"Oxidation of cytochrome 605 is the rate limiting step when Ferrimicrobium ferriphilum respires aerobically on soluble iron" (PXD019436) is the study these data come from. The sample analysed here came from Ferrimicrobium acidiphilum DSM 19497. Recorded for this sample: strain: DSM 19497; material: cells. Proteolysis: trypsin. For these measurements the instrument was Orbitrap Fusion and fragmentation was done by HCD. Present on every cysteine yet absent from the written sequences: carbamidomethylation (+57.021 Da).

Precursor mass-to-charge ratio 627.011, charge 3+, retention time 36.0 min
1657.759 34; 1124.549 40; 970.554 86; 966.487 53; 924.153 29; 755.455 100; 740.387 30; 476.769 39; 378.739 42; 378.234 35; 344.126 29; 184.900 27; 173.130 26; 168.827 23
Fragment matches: 173.130 -> a2; 378.234 -> y6 2+; 476.769 -> y9-H2O 2+; 755.455 -> y6; 966.487 -> b10; 970.554 -> y9; 1124.549 -> b12
Proposed peptide: SLGVHSQTVGTGPAWILR (prob. 0.60) / something unlisted (prob. 0.40)
Measured neutral mass: 1878.011 Da